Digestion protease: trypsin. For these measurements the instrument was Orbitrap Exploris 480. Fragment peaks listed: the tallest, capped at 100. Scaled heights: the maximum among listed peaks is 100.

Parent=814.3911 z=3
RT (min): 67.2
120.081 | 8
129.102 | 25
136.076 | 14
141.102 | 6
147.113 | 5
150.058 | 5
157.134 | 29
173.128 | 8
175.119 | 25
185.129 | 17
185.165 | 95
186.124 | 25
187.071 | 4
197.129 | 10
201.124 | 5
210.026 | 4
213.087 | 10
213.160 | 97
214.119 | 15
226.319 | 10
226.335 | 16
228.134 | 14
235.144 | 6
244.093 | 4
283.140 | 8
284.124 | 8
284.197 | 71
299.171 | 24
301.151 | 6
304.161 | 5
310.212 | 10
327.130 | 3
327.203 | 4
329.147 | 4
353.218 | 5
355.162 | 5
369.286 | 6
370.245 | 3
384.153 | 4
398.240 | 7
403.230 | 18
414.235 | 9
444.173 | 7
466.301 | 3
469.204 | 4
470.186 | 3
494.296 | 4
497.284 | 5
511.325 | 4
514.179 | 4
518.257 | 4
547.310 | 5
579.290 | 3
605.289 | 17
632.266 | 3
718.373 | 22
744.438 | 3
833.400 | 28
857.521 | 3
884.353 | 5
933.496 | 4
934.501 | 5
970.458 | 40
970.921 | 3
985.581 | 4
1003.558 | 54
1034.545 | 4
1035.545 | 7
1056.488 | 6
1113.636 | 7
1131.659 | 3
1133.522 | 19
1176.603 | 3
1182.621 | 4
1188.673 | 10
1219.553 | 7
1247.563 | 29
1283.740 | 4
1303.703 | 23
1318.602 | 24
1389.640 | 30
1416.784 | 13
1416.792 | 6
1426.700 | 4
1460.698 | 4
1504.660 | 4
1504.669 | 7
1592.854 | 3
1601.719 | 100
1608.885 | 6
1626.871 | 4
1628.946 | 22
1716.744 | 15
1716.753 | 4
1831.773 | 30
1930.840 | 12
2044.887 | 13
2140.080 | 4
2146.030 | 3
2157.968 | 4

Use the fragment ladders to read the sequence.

Precursor at m/z 814.3911 and 3+, hence neutral mass 2440.151 Da.

y series, read from the C-terminus, beginning at water plus a proton (19.018):
y1 175.119: +156.101 = R
y2 304.161: +129.042 = E
y3 403.230: +99.069 = V
y4 518.257: +115.027 = D
y5 605.289: +87.032 = S
y6 718.373: +113.084 = L/I
y7 833.400: +115.027 = D
y8 970.458: +137.058 = H
y9 1133.522: +163.064 = Y
y10 1247.563: +114.041 = N
y11 1318.602: +71.039 = A
y12 1389.640: +71.038 = A
y13 1504.669: +115.029 = D
y14 1601.719: +97.050 = P
y15 1716.744: +115.025 = D
y16 1831.773: +115.029 = D
y17 1930.840: +99.067 = V
y18 2044.887: +114.047 = N
y19 2157.968: +113.081 = L/I
The last y ion falls 283.19 short of MH+, which corresponds to an open gap

b ions: N-terminus first, starting mass one proton (1.007):
b2 213.160: +212.153 = a gap that may be L/I + V (this step gives no order)
b3 284.197: +71.037 = A
b5 511.325: +227.128 = a gap that may be A + R, or L/I + N, or Q + V (this step gives no order)

Reading, N- to C-terminus: <212.153>ALNVDDPDAANYHDLSDVER (unresolved stretches are given as masses). Leu and Ile weigh the same, so both are written L.

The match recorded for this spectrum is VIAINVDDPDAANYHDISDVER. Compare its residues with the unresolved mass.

- VI: calculated 212.152, observed 212.153
The whole peptide comes to 2440.151 Da, against 2440.151 measured.

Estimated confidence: 99%
Fragment matches: y1 +R = 175.119 | y2 +E = 304.161 | y3 +V = 403.230 | y4 +D = 518.257 | y5 +S = 605.289 | y6 +I = 718.373 | y7 +D = 833.400 | y8 +H = 970.458 | y9 +Y = 1133.522 | y10 +N = 1247.563 | y11 +A = 1318.602 | y12 +A = 1389.640 | y13 +D = 1504.669 | y14 +P = 1601.719 | y15 +D = 1716.744 | y16 +D = 1831.773 | y17 +V = 1930.840 | y18 +N = 2044.887 | y19 +I = 2157.968 | b2 +VI = 213.160 | b3 +A = 284.197 | b5 +IN = 511.325 | b5-NH3 = 494.296 | a2 = 185.165 | int(IA-CO) = 157.134 | int(IS-CO) = 173.128 | int(IA) = 185.129 | int(NV-CO) = 186.124 | int(DA) = 187.071 | int(IS) = 201.124 | int(DP) = 213.087 | int(NV) = 214.119 | int(IN) = 228.134 | int(PDA) = 284.124 | int(AIN) = 299.171 | int(INV) = 327.203 | int(NVD) = 329.147 | int(PDAA) = 355.162 | int(AINV) = 398.240 | int(NVDD) = 444.173 | int(PDAAN) = 469.204 | int(PDAANY) = 632.266 | imm Y = 136.076